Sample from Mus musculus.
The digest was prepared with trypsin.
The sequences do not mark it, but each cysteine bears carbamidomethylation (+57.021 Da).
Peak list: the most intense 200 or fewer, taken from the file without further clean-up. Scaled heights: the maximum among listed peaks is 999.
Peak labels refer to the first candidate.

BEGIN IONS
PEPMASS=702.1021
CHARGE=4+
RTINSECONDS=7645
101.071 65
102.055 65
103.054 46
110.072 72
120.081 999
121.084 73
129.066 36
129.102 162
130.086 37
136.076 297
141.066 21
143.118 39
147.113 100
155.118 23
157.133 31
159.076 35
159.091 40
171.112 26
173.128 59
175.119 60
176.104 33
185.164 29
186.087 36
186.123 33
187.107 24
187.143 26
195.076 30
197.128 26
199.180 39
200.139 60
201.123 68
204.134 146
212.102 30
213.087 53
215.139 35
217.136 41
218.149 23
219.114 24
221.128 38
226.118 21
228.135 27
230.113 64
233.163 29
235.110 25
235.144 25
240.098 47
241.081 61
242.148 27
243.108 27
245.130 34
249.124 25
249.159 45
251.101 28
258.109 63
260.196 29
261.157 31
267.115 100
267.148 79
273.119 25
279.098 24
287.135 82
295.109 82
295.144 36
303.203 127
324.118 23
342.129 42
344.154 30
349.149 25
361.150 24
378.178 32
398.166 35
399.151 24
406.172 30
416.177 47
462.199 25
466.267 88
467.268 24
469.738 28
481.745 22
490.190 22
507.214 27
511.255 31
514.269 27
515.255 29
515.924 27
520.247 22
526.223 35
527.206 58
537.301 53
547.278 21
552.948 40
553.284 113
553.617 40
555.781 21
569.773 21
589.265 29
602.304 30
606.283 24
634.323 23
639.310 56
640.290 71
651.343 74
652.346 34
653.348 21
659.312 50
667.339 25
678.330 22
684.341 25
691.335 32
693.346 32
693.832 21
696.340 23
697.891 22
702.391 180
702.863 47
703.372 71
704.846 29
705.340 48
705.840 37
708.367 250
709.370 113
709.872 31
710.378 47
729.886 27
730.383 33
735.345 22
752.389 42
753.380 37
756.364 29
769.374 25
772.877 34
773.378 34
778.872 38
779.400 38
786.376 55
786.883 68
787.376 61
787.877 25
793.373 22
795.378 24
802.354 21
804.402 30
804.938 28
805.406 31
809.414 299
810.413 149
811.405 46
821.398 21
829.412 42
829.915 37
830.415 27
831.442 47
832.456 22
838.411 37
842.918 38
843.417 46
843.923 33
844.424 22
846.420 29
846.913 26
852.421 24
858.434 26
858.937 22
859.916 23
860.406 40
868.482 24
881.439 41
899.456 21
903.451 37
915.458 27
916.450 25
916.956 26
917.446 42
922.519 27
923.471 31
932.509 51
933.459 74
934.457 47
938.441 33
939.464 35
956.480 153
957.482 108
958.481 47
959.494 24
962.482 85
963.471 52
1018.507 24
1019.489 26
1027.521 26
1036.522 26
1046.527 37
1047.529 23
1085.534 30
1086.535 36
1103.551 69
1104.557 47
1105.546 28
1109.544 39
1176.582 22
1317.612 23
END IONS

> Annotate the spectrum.
| m/z | ion |
|---|---|
| 147.11 | y1+ +K |
| 204.13 | y2+ +G |
| 303.20 | y3+ +V |
| 466.27 | y4+ +Y |
| 537.30 | y5+ +A |
| 651.34 | y6+ +N |
| 708.37 | y7+ +G |
| 809.41 | y8+ +T |
| 956.48 | y9+ +F |
| 1103.55 | y10+ +F |
| 821.40 | y14++ |
| 1018.51 | y17++ +EHK |
| 258.11 | b2+ +QE |
| 416.18 | b4+ +TG |
| 795.38 | b13++ |
| 129.10 | y1-H2O+ |
| 130.09 | y1-NH3+ |
| 186.12 | y2-H2O+ |
| 187.11 | y2-NH3+ |
| 634.32 | y6-NH3+ |
| 691.34 | y7-NH3+ |
| 939.46 | y9-NH3+ |
| 469.74 | y9-H2O++ |
| 1085.53 | y10-H2O+ |
| 240.10 | b2-H2O+ |
| 241.08 | b2-NH3+ |
| 342.13 | b3-NH3+ |
| 398.17 | b4-H2O+ |
| 399.15 | b4-NH3+ |
| 526.22 | b5-H2O+ |
| 527.21 | b5-NH3+ |
| 639.31 | b6-H2O+ |
| 640.29 | b6-NH3+ |
| 752.39 | b7-H2O+ |
| 753.38 | b7-NH3+ |
| 881.44 | b8-H2O+ |
| 704.85 | b12-H2O++ |
| 705.34 | b12-NH3++ |
| 786.38 | b13-H2O++ |
| 842.92 | b14-H2O++ |
| 843.42 | b14-NH3++ |
| 101.07 | a1+ |
| 230.11 | a2+ |
| 141.07 | internal TG-H2O |
| 159.08 | internal TG |
| 186.09 | internal GQ |
| 221.13 | internal FT-CO |
| 233.16 | internal IF-CO |
| 242.15 | internal QL |
| 243.11 | internal GNA |
| 249.12 | internal FT |
| 251.10 | internal DY-CO |
| 261.16 | internal IF |
| 267.15 | internal FF-CO |
| 273.12 | internal TGN |
| 279.10 | internal DY |
| 287.14 | internal TGQ |
| 295.14 | internal FF |
| 344.15 | internal TGNA |
| 349.15 | internal NAY |
| 406.17 | internal GNAY |
| 102.06 | E immonium |
| 110.07 | H immonium |
| 120.08 | F immonium |
| 136.08 | Y immonium |
| 121.08 | F immonium M+1 |
| 467.27 | y4+ M+1 |
| 652.35 | y6+ M+1 |
| 653.35 | y6+ M+2 |
| 705.84 | b12-NH3++ M+1 |
| 709.37 | y7+ M+1 |
| 710.38 | y7+ M+2 |
| 786.88 | b13-H2O++ M+1 |
| 810.41 | y8+ M+1 |
| 843.92 | b14-NH3++ M+1 |
| 844.42 | b14-NH3++ M+2 |
| 957.48 | y9+ M+1 |
| 958.48 | y9+ M+2 |
| 1086.54 | y10-H2O+ M+1 |
| 1104.56 | y10+ M+1 |

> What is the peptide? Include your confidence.
QETGQLLEHKFDYIFFTGNAYVGK (firm)